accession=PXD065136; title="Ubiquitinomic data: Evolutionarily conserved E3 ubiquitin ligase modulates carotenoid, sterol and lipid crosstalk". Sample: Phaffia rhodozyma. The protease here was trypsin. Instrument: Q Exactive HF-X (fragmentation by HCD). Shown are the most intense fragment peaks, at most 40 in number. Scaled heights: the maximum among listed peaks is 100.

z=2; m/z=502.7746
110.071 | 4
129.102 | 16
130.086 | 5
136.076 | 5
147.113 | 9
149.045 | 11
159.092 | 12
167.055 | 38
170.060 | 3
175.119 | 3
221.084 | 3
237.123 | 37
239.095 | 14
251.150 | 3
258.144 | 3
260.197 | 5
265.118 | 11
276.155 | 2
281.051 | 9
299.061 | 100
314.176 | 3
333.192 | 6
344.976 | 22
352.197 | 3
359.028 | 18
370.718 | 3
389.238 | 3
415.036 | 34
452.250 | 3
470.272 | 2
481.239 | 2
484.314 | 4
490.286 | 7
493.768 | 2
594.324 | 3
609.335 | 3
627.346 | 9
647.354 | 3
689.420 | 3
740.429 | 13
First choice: TYLHTLEK
ID confidence: 99%
Modifications: none; Error: +0.8 ppm; Explained intensity: 33%; Bonds covered: 7 of 7; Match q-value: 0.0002; Source protein: MADS box transcription factor (A0A0F7SU27); Protein positions: 396-403; Organism: Phaffia rhodozyma; Stretches of unproven order: none
Peak annotations:
- 110.071: Imm-H
- 129.102: y1-H2O
- 130.086: y1-NH3
- 136.076: Imm-Y
- 147.113: y1
- 237.123: a2
- 258.144: y2-H2O
- 265.118: b2
- 276.155: y2
- 314.176: y5++
- 352.197: internal-LHT
- 370.718: y6++
- 389.238: y3
- 452.250: y7++
- 481.239: internal-HTLE
- 490.286: y4
- 493.768: p-H2O++
- 609.335: y5-H2O
- 627.346: y5
- 740.429: y6